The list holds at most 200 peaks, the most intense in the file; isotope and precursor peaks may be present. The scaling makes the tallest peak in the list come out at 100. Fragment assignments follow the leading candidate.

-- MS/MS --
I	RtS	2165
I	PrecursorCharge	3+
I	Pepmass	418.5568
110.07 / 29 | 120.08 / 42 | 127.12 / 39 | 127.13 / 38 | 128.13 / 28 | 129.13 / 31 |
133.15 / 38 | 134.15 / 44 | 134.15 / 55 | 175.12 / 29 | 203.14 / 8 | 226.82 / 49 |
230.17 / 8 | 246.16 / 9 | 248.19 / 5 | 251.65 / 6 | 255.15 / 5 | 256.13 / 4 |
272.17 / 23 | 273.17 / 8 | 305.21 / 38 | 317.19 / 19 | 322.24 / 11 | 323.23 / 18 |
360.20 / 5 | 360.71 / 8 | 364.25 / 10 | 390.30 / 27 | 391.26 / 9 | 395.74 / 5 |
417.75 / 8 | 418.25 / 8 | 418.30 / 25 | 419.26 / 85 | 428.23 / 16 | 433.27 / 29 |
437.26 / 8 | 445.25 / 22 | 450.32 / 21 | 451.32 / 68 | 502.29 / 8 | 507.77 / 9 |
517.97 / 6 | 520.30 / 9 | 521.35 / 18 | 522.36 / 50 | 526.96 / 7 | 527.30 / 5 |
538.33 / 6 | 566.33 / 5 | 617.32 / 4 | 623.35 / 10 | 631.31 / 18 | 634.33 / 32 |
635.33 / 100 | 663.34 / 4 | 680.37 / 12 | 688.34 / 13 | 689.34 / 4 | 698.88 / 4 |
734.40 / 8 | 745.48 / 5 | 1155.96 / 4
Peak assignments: imm F 120.08; reporter ion 127.12; reporter ion 127.13; reporter ion 128.13; reporter ion 129.13; reporter ion 133.15; reporter ion 134.15; reporter ion 134.15; y1 175.12; y2 246.16; whole tag 305.21; y3 317.19; a1 391.26; y4-17 428.23; y4 445.25; a2 538.33; b2 566.33; b3 623.35; y6 631.31; b4-17 663.34; b4 680.37; y7 688.34; y7 isotope 689.34
Peptide call: [TMTpro]-NFGGEQAAR 99%
PTMs: a TMTpro tag on the N-terminus | Chemical formula: C47[13C]7H85N15[15N]2O17 | Theoretical neutral mass: 1252.6485 Da | Matched intensity: 41% | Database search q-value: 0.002 | Order not fixed by the main ion series: N1-F2

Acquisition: Digestion was done with trypsin. Recorded on Orbitrap Fusion Lumos.